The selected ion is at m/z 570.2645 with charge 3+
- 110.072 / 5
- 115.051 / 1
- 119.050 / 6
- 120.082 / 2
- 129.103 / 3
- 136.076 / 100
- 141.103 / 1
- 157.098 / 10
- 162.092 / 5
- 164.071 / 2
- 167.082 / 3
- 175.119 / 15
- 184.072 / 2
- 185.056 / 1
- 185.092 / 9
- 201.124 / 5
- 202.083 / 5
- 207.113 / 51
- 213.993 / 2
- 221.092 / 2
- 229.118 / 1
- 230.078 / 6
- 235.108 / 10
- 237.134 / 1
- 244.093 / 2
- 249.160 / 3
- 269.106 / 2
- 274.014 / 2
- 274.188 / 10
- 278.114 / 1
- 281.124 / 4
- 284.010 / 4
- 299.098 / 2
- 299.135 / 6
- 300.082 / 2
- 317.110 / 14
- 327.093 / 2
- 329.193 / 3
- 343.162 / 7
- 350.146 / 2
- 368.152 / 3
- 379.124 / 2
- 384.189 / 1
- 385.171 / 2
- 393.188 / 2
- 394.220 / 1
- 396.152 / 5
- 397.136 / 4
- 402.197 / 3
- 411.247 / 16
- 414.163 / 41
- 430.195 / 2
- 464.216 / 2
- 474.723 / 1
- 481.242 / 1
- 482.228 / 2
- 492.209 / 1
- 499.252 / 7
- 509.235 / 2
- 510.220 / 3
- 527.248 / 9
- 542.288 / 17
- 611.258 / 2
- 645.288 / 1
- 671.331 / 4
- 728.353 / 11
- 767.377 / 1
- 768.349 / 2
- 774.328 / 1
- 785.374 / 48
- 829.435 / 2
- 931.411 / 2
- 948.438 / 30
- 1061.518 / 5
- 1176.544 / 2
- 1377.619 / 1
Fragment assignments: y1 at 175.119; y2 at 274.188; y3 at 411.247; y4 at 542.288; y5 at 671.331; y6 at 728.353; y7 at 785.374; y7++ at 393.188; y8 at 948.438; y8++ at 474.723; y9 at 1061.518; y10 at 1176.544; y12 at 1377.619; b2 at 235.108; y3-NH3 at 394.220; y7-NH3 at 768.349; y7-H2O++ at 384.189; y8-NH3 at 931.411; a2 at 207.113; GG internal at 115.051; PS-CO internal at 157.098; PS-H2O internal at 167.082; SN-H2O internal at 184.072; PS internal at 185.092; DI-CO internal at 201.124; SN internal at 202.083; YG internal at 221.092; DI internal at 229.118; ND internal at 230.078; HV internal at 237.134; GGE internal at 244.093; MH internal at 269.106; YGG internal at 278.114; PSN-H2O internal at 281.124; SND-H2O internal at 299.098; PSN internal at 299.135; SND internal at 317.110; NDI internal at 343.162; PSND internal at 414.163; SNDI internal at 430.195; PSNDI internal at 527.248; Imm-H at 110.072; Imm-Y at 136.076
Matches:
1. YAPSNDIYGGEMHVR | 99%
Mods: none | Formula: C74H109N21O24S | Mass error: +2.4 ppm | Backbone bonds with an ion: 12 of 14 | Source protein: Occludin (OCLN, Q16625) | Protein positions: 22-36 | Organism: Homo sapiens | Measured neutral mass: 1707.772 Da | Stretches of unproven order: Y1-A2, S4-N5

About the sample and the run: Sample species: Homo sapiens. Fragmentation: HCD.